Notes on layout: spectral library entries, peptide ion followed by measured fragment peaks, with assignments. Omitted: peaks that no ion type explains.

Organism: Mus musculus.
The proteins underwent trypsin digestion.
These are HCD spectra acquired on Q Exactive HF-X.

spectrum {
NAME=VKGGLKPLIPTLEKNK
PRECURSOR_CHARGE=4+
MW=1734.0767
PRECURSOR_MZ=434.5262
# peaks
129.102: 1.00 y1-H2O
211.144: 0.23 b2-NH3
228.171: 0.04 b2
261.156: 0.09 y2
324.229: 0.06 PLI internal
356.230: 0.05 KGGL internal
389.253: 0.06 y3
415.242: 0.15 y7++
518.292: 0.09 y4
566.366: 0.12 b6-NH3
631.378: 0.08 y5
732.425: 0.07 y6
811.466: 0.05 y7-H2O
829.477: 0.22 y7
942.565: 0.01 y8
}
Posterior probability: 99%

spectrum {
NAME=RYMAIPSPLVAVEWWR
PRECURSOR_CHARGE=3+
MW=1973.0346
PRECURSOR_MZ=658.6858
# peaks
136.076: 0.72 Imm-Y
175.119: 0.79 y1
183.149: 0.39 IP-CO internal
201.123: 0.27 VE-CO internal
211.144: 0.32 IP internal
229.118: 0.31 VE internal
522.247: 0.25 b4
547.277: 0.34 y3
635.334: 0.88 b5
676.320: 0.49 y4
775.387: 0.53 y5
801.408: 0.61 b7-H2O
819.420: 0.64 b7
846.426: 1.00 y6
945.497: 0.67 y7
1001.557: 0.19 a9
1029.556: 0.46 b9
1058.571: 0.16 y8
1155.633: 0.20 y9
}
Posterior probability: 99%

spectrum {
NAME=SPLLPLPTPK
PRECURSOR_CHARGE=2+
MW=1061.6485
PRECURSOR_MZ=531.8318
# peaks
74.061: 0.07 Imm-T
84.081: 0.13 Imm-K-NH3
86.097: 1.00 Imm-L/I
129.103: 0.21 y1-H2O
157.097: 0.27 a2
183.149: 0.15 PL-CO internal
185.092: 0.36 b2
211.144: 0.25 PL internal
244.166: 0.26 y2
280.166: 0.15 b3-H2O
298.176: 0.73 b3
324.228: 0.07 PLL internal
326.707: 0.03 y6++
383.266: 0.11 a4
393.251: 0.03 b4-H2O
409.244: 0.11 PLPT internal
411.260: 0.14 b4
424.256: 0.20 y4-H2O
442.266: 0.28 y4
555.350: 0.05 y5
634.395: 0.05 y6-H2O
652.404: 0.78 y6
765.486: 0.19 y7
878.573: 0.08 y8
}
Posterior probability: 99%

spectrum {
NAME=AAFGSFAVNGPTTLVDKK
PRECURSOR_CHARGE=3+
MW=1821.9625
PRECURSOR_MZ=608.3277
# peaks
129.102: 1.00 y1-H2O
143.081: 0.51 b2
147.113: 0.29 y1
274.118: 0.34 FGS-H2O internal
275.207: 0.44 y2
292.129: 0.39 FGS internal
306.143: 0.20 SFA internal
363.165: 0.39 AFGS internal
390.235: 0.23 y3
489.304: 0.17 y4
586.333: 0.14 y11++
621.855: 0.21 y12++
695.383: 0.15 y13++
758.905: 0.15 y15-NH3++
767.412: 0.38 y15++
840.945: 0.19 y16++
901.536: 0.31 y8
958.556: 0.55 y9
1055.566: 0.14 y10-NH3
1072.599: 0.70 y10
1171.669: 0.20 y11
}
Posterior probability: 99%